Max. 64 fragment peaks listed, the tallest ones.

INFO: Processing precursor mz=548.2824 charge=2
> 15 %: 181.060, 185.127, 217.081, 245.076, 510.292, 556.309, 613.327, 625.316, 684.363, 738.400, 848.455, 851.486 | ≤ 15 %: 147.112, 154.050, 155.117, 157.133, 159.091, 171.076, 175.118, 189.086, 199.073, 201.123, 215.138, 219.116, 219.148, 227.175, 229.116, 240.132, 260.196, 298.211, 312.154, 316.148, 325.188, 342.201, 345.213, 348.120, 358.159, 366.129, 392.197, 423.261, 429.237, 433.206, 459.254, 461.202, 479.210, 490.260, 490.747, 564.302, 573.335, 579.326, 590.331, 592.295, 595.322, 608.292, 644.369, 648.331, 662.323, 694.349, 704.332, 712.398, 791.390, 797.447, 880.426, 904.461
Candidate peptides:
1. DEIIDSYIK [99%]
Mods: none
Chemical formula: C49H78N10O18
Bond coverage: 7 of 8
Peak labels: 147.112 y1, 201.123 int(ID-28), 217.081 a2, 227.175 int(II), 229.116 int(ID), 245.076 b2, 260.196 y2, 316.148 int(IDS), 342.201 int(IID), 348.120 int(DSY-18), 358.159 b3, 366.129 int(DSY), 423.261 y3, 479.210 int(IDSY), 510.292 y4, 608.292 y5-17, 625.316 y5, 738.400 y6, 851.486 y7
Probable second peptide in the scan: ALLLAGPPGTGK (2+), giving 185.127 b2, 298.211 b3, 459.254 y5, 556.309 y6, 613.327 y7, 684.363 y8, 797.447 y9

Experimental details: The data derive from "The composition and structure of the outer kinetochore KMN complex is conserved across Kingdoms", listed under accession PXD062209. The biological source of the sample is Arabidopsis thaliana. Arabidopsis cell cultures expressing GSrhino-tagged baits; GSrhino affinity pull-down, on-bead tryptic digestion; LC-MS/MS on Q Exactive; NSAF-based filtering against a control AP-MS dataset. Experimental condition: material: cell suspension culture; extract: GSrhino affinity purification, on-bead digest. Proteins were cut into peptides with trypsin. For these measurements the instrument was Q Exactive.